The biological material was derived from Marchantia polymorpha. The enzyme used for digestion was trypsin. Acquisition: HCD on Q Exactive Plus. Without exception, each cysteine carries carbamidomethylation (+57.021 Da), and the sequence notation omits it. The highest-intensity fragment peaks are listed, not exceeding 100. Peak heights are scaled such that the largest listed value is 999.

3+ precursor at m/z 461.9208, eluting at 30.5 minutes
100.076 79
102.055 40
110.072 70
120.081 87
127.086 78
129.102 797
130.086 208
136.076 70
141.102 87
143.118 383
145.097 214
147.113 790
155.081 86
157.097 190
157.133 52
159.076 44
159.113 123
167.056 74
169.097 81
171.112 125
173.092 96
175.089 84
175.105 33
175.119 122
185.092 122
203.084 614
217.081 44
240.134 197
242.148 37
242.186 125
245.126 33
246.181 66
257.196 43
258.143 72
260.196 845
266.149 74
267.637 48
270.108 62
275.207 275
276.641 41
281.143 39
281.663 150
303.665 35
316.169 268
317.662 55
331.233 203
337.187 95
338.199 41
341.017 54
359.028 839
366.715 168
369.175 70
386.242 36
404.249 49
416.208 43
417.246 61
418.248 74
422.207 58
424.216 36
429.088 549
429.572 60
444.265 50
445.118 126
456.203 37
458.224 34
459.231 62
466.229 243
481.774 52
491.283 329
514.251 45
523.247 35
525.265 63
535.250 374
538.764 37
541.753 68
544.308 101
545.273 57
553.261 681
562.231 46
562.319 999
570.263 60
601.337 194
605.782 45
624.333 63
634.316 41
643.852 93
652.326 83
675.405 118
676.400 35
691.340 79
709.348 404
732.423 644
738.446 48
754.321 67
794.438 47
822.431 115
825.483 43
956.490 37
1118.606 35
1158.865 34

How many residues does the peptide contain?
The peptide has 14 residues.

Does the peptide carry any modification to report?
No, none to report.

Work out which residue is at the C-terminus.
Lysine (K).

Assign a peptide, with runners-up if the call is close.
PPAAESVGIASEKK
Certainty: 99%
Competing matches: none found

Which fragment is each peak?
immonium E = 102.055, y1-H2O = 129.102, y1-NH3 = 130.086, int. PA-CO = 141.102, int. GI-CO = 143.118, y1 = 147.113, int. VG = 157.097, int. AS = 159.076, int. PA = 169.097, int. GI = 171.112, int. ES = 217.081, int. PAA = 240.134, int. GIA = 242.148, y2-H2O = 257.196, int. EK = 258.143, b3 = 266.149, y2 = 275.207, y5++ = 281.663, b4 = 337.187, y6++ = 338.199, y7++ = 366.715, int. PAAE = 369.175, y3-H2O = 386.242, y3 = 404.249, y13+++ = 429.572, b5 = 466.229, y4 = 491.283, a6 = 525.265, b6-H2O = 535.250, y5-H2O = 544.308, b6 = 553.261, y5 = 562.319, a7 = 624.333, b7-H2O = 634.316, y13++ = 643.852, b7 = 652.326, y6 = 675.405, b8-H2O = 691.340, b8 = 709.348, y7 = 732.423, a9 = 794.438, b9 = 822.431, y11 = 1118.606